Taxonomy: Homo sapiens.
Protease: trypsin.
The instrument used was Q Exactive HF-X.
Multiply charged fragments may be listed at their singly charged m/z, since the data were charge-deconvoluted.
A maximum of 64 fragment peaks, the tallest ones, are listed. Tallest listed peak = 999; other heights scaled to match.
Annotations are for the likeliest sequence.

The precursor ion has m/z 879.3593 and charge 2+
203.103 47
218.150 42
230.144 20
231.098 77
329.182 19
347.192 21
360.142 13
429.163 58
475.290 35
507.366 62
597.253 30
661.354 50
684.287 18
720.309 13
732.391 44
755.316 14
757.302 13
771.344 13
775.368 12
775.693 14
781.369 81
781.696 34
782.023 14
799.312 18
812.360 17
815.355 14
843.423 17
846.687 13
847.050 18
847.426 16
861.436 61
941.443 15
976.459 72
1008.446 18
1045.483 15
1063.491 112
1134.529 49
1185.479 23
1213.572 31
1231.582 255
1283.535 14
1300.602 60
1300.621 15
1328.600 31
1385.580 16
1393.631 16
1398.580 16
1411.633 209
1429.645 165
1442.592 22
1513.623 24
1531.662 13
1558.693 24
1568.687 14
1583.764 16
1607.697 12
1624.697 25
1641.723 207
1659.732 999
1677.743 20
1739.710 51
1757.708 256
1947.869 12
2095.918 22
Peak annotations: 218.150 -> y2 +AK, 347.192 -> y3 +E, 475.290 -> y4 +K, 661.354 -> y6 +GE, 732.391 -> y7 +A, 861.436 -> y8 +E, 976.459 -> y9 +D, 1063.491 -> y10 +S, 1134.529 -> y11 +A, 1231.582 -> y12 +P, 1398.580 -> y13 +S(ph), 231.098 -> b2 +TE, 360.142 -> b3 +E, 329.182 -> y3-H2O, 843.423 -> y8-H2O, 1045.483 -> y10-H2O, 1213.572 -> y12-H2O, 1300.602 -> y13-H3PO4, 1429.645 -> y14-H3PO4, 755.316 -> y14-H2O^2, 1558.693 -> y15-H3PO4, 429.163 -> b4-H3PO4, 597.253 -> b6-H3PO4, 684.287 -> b7-H3PO4, 799.312 -> b8-H3PO4, 1442.592 -> b14-H3PO4, 1513.623 -> b15-H3PO4, 203.103 -> a2, 1757.708 -> precursor
Proposed sequence: TEES(ph)PASDEAGEKEAK
Conf.: 0.99
Alternative assignments: none
Modifications: phosphorylation on S4 | Formula: C67H109N18O35P | Calculated monoisotopic mass: 1756.7040 Da | Share of listed intensity explained: 44% | Bonds covered: 12 of 15 | From protein: Non-histone chromosomal protein HMG-14 (HMGN1, P05114) | Location: 83-98 | Protein's organism: Homo sapiens | Observed mass: 1756.704 Da | Residues the ladder does not order: T1-E2, G11-E12, A15-K16